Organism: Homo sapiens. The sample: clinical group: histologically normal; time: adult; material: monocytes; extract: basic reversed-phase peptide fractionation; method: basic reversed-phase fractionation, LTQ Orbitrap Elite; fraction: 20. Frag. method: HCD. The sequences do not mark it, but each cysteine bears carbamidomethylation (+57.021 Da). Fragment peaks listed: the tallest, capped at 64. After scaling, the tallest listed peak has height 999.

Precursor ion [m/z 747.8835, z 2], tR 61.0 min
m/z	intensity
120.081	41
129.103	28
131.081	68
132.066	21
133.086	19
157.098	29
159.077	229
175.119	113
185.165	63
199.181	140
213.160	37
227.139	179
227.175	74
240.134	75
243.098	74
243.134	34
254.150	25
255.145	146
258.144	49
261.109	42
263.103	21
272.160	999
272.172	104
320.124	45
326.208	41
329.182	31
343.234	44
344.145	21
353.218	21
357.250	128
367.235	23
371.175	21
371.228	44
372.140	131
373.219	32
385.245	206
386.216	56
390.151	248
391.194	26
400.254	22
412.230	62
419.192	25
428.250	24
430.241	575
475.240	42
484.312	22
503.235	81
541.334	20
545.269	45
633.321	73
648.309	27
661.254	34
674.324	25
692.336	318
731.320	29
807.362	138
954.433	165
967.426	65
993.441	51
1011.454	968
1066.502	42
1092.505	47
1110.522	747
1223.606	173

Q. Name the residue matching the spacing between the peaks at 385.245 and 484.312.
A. The match is valine (V): gap 99.067, residue mass 99.068.

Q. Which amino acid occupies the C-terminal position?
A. Arginine (R).

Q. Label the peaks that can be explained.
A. {"120.08": "imm. F", "129.10": "int. VG-28", "131.08": "a2", "157.10": "int. VG", "159.08": "b2", "175.12": "y1", "185.17": "int. IV-28", "199.18": "int. LI-28", "213.16": "int. IV", "227.18": "int. LI", "254.15": "b3-18", "255.15": "y2-17", "263.10": "int. FD", "272.16": "b3", "272.17": "y2", "320.12": "int. GFD", "357.25": "a4", "367.24": "b4-18", "373.22": "y3", "385.25": "b4", "412.23": "y4-18", "419.19": "int. VGFD", "430.24": "y4", "484.31": "b5", "541.33": "b6", "545.27": "y5", "674.32": "y6-18", "692.34": "y6", "807.36": "y7", "954.43": "y8", "993.44": "y9-18", "1011.45": "y9", "1092.51": "y10-18", "1110.52": "y10"}

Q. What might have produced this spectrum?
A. SALIVGFDFDGTPR
Probability correct: 99%

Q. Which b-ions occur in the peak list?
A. b2, b3, b4, b5 and b6.

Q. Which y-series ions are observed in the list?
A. y1, y2, y3, y4, y5, y6, y7, y8, y9 and y10.